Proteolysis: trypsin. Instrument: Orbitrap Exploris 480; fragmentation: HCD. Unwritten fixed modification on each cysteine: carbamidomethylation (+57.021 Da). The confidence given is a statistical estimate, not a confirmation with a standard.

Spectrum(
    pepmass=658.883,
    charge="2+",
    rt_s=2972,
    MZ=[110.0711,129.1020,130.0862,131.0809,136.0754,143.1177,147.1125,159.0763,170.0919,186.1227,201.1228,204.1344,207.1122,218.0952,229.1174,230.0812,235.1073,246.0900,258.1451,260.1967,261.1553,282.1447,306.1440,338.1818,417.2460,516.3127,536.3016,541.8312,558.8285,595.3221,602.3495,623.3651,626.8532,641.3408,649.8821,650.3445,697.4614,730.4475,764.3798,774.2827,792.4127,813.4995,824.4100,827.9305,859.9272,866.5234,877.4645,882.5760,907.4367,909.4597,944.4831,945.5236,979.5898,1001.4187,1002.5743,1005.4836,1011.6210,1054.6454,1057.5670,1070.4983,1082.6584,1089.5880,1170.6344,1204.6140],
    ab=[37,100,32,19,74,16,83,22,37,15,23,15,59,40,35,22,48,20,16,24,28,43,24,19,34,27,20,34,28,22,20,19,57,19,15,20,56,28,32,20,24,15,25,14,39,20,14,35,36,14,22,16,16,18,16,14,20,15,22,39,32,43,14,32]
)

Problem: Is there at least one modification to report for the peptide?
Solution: Modifications to report: none.

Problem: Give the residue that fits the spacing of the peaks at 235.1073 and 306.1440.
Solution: The distance between the peaks is 71.0367, which fits the residue mass of alanine (A), 71.0371.

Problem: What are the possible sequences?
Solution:
1) AYAEGKPINIIK (99%)

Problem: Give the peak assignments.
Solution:
y1: 147.1125
y2: 260.1967
y6: 697.4614
y8: 882.5760
y9: 1011.6210
y10: 1082.6584
y10++: 541.8312
y11++: 623.3651
b2: 235.1073
b3: 306.1440
b9: 944.4831
b10: 1057.5670
y1-H2O: 129.1020
y1-NH3: 130.0862
a2: 207.1122
p-H2O++: 649.8821
imm Y: 136.0754
Likely co-fragmented peptide: IDSGSQTIVGVNK (2+), giving b2 229.1174, y2 261.1553, y4 417.2460, y5 516.3127, y7 730.4475, y11 1089.5880, y12 1204.6140